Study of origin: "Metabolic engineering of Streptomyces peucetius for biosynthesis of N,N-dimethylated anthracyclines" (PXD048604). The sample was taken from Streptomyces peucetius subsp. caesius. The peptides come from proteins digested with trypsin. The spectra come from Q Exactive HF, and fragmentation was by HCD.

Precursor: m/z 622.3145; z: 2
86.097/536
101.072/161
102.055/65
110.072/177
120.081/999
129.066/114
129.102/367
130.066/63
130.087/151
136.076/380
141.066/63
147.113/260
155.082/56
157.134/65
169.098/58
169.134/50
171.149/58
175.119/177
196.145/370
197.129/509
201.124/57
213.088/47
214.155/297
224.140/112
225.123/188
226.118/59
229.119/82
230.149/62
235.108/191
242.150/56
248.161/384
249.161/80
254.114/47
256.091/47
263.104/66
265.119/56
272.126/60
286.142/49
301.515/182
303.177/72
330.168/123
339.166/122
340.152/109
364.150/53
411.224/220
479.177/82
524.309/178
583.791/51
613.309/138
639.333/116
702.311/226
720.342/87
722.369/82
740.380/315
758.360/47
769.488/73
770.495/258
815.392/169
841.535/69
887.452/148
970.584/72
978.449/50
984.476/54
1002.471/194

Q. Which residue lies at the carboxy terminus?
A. K, lysine.

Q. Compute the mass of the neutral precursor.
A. That works out to 1242.614 Da: (m/z − 1.00728) × 2.

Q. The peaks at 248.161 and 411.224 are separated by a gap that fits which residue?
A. Difference 163.063, in line with tyrosine (Y) (residue mass 163.063).

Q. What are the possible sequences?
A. QLDFTDLYTK
Reliability: secure

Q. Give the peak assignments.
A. 86.097 (immonium L/I) | 101.072 (a1+) | 120.081 (immonium F) | 129.102 (y1-H2O+) | 130.087 (y1-NH3+) | 136.076 (immonium Y) | 147.113 (y1+) | 201.124 (internal LD-CO) | 214.155 (a2+) | 224.140 (b2-H2O+) | 225.123 (b2-NH3+) | 229.119 (internal LD) | 230.149 (y2-H2O+) | 235.108 (internal DF-CO) | 242.150 (b2+) | 248.161 (y2+) | 263.104 (internal DF) | 265.119 (internal YT) | 330.168 (internal TDL) | 339.166 (b3-H2O+) | 340.152 (b3-NH3+) | 364.150 (internal DFT) | 411.224 (y3+) | 479.177 (internal DFTD) | 524.309 (y4+) | 613.309 (precursor-H2O++) | 639.333 (y5+) | 702.311 (b6-H2O+) | 722.369 (y6-H2O+) | 740.380 (y6+) | 815.392 (b7-H2O+) | 887.452 (y7+) | 978.449 (b8-H2O+) | 984.476 (y8-H2O+) | 1002.471 (y8+)

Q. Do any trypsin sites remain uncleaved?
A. None.